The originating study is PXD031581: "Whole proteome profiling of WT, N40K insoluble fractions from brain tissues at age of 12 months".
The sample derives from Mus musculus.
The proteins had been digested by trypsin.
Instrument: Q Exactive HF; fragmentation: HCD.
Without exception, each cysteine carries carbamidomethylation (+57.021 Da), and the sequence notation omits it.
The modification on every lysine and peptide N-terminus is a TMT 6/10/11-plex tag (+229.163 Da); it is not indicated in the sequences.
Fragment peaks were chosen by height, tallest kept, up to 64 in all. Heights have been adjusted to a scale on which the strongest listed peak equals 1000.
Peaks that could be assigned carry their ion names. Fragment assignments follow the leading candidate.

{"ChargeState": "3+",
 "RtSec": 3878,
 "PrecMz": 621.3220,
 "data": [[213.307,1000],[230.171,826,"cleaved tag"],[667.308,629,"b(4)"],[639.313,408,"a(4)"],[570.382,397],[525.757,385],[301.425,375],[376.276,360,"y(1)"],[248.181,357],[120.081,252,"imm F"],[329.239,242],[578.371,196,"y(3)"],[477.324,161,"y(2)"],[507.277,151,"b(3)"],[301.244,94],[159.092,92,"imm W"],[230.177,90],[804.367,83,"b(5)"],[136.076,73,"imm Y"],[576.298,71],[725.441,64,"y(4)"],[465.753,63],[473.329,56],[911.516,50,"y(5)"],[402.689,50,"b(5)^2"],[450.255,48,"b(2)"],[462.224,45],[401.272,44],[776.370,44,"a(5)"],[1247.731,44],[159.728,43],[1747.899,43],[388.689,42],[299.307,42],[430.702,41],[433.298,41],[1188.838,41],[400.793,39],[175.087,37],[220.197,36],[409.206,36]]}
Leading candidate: YGGCHFWFTTK
Match probability: 99%
Modifications: only the fixed ones
Error: +2.9 ppm
Bond coverage: 9 of 10
Measured neutral mass: 1860.944 Da